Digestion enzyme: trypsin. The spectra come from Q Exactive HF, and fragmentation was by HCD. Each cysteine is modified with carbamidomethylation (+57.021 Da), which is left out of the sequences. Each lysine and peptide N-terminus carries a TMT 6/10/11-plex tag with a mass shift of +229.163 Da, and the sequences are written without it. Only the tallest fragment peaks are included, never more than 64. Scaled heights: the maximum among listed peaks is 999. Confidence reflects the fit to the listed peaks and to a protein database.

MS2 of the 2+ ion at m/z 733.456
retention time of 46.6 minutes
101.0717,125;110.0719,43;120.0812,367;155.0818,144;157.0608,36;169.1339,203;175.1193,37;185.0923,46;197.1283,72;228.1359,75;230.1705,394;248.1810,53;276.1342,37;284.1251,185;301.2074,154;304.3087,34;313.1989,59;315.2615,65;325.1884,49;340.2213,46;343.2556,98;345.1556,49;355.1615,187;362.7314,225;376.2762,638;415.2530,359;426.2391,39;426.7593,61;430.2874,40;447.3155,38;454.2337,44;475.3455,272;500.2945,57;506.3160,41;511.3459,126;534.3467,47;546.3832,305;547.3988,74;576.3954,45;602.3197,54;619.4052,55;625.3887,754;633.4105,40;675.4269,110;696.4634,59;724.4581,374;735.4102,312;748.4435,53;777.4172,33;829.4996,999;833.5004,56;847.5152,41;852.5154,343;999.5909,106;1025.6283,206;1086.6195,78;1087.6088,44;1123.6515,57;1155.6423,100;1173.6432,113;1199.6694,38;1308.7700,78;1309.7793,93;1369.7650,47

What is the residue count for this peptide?
It has 9 residues.

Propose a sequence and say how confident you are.
#1 IYLVDVSAK	firm, 99%

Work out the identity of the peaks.
230.1705: tag ion
315.2615: a1
343.2556: b1
376.2762: y1
415.2530: y6-H2O++
430.2874: y2-NH3
447.3155: y2
506.3160: b2
534.3467: y3
619.4052: b3
633.4105: y4
724.4581: precursor-H2O++
748.4435: y5
829.4996: y6-H2O
833.5004: b5
847.5152: y6
1123.6515: y8
Likely co-fragmented peptide: APLNVQFSSPVPGEAVK (3+), giving y2 475.3455, b3 511.3459, y3 546.3832, b4 625.3887, y4 675.4269, b6 852.5154, b7 999.5909, y8 1025.6283, b8 1086.6195, b11 1369.7650